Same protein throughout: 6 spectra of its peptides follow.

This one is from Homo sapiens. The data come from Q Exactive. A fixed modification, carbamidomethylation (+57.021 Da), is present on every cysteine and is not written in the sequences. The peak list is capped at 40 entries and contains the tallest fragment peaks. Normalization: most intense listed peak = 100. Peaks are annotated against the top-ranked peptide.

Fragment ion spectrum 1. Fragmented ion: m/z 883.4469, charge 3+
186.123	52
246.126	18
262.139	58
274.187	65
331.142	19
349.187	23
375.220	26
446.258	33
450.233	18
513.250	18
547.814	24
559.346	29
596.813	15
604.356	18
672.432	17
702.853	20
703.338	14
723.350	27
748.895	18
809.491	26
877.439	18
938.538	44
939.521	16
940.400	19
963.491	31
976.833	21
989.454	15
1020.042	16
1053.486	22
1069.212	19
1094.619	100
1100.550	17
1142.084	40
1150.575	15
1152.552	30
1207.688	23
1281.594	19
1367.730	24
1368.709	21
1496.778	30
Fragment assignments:
b2 186.123
y2 262.139
int. CLG 331.142
b3 349.187
y3 375.220
y4 446.258
b4 450.233
y10++ 547.814
y5 559.346
y11++ 604.356
y6 672.432
b6 723.350
y13++ 748.895
y7 809.491
precursor-H2O+++ 877.439
y8 938.538
b8 940.400
y17++ 963.491
y18++ 1020.042
b9 1053.486
y10 1094.619
y20++ 1150.575
b10 1152.552
y11 1207.688
b11 1281.594
y12 1367.730
y13 1496.778
Candidate sequences: {"GKYTCLGCLVECIGVEHILAIDK": "confident"}

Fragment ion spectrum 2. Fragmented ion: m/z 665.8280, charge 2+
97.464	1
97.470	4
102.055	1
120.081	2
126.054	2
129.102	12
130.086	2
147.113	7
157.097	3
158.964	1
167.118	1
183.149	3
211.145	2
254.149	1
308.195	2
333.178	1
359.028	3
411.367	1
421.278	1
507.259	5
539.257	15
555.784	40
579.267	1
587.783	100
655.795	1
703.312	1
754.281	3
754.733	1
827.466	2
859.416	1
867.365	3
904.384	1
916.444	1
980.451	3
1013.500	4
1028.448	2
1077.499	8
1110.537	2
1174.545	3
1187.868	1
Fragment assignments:
immonium E 102.055
a2 129.102
y1-NH3 130.086
y1 147.113
b2 157.097
int. PL-CO 183.149
int. PL 211.145
b3 254.149
int. PPL 308.195
y3 333.178
int. PPLL 421.278
y9-CH4SO++ 507.259
y9++ 539.257
y10-CH4SO++ 555.784
y10-NH3++ 579.267
y10++ 587.783
y6 754.281
y7 867.365
y8-CH4SO 916.444
y8 980.451
y9-CH4SO 1013.500
y9 1077.499
y10 1174.545
Candidate sequences: {"GVPPLLCNM(+15.99)GEK": "confident"}

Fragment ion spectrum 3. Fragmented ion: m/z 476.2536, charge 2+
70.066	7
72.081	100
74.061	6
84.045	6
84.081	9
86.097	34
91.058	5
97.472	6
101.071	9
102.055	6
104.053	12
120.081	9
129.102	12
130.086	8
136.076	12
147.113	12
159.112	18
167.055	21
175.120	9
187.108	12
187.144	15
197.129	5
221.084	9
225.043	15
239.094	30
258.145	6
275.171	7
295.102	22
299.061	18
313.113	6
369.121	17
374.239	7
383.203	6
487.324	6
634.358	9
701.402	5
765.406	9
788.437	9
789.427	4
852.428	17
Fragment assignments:
immonium V 72.081
immonium Q-NH3 84.045
immonium K-NH3 84.081
immonium L/I 86.097
immonium Q 101.071
immonium M 104.053
y1-H2O 129.102
y1-NH3 130.086
y1 147.113
a2 159.112
b2 187.108
y2-NH3 258.145
y2 275.171
y3 374.239
y6++ 383.203
y4 487.324
y5 634.358
y6-CH4SO 701.402
y6 765.406
y7-CH4SO 788.437
y7-CH4SO M+1 789.427
y7 852.428
Candidate sequences: {"VSMM(+15.99)LVQK": "probable"}

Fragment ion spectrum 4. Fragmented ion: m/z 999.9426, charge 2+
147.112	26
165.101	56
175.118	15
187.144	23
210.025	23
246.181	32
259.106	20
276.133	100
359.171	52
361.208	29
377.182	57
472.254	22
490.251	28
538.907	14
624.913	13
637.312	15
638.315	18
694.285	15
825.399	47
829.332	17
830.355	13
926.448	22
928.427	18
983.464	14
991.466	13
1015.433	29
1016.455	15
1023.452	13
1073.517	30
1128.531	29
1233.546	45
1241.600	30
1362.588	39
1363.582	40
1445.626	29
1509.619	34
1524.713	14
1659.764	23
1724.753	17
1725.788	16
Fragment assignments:
y1 147.112
y2 246.181
b2-NH3 259.106
b2 276.133
b3-H2O 359.171
y3 361.208
b3 377.182
b4-H2O 472.254
b5 637.312
y7 825.399
y8 926.448
y9 1073.517
y10 1233.546
b11 1362.588
b11 M+1 1363.582
y12-CH4SO 1445.626
b12 1509.619
y14-CH4SO 1659.764
Candidate sequences: {"FQTLM(+15.99)ECFTSTFEDVK": "confident"}

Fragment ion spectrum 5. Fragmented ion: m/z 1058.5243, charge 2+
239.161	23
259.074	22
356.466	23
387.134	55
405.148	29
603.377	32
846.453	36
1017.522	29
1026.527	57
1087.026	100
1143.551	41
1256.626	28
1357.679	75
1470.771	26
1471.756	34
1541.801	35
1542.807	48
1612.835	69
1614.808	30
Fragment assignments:
b2-H2O 259.074
b3-H2O 387.134
b3 405.148
y5 603.377
y7 846.453
precursor-CH4SO++ 1026.527
y9 1143.551
y10 1256.626
y11 1357.679
y12 1470.771
y12 M+1 1471.756
y13 1541.801
y13 M+1 1542.807
y14 1612.835
Candidate sequences: {"EM(+15.99)QVAALTICHQDLETLK": "confident"}

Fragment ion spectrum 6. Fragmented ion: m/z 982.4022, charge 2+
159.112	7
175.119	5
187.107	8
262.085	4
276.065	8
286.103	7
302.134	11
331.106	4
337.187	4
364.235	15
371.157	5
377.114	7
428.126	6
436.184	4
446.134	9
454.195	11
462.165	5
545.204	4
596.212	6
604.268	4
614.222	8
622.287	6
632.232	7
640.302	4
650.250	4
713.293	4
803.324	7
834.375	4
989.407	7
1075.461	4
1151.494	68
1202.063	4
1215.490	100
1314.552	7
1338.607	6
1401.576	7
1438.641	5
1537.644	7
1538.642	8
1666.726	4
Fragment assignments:
a2 159.112
y1 175.119
b2 187.107
int. CT 262.085
int. DC 276.065
b3 302.134
int. DCT 377.114
b4 462.165
b5-H2O 545.204
b6-H2O 632.232
b6 650.250
y6 803.324
y7 989.407
y9-CH4SO 1151.494
y9 1215.490
y10 1314.552
y11 1401.576
y12-CH4SO 1438.641
Candidate sequences: {"SVDCTSVPEWFM(+15.99)SSCR": "confident"}

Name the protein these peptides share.
tRNA (32-2'-O)-methyltransferase regulator THADA (THADA, Q6YHU6).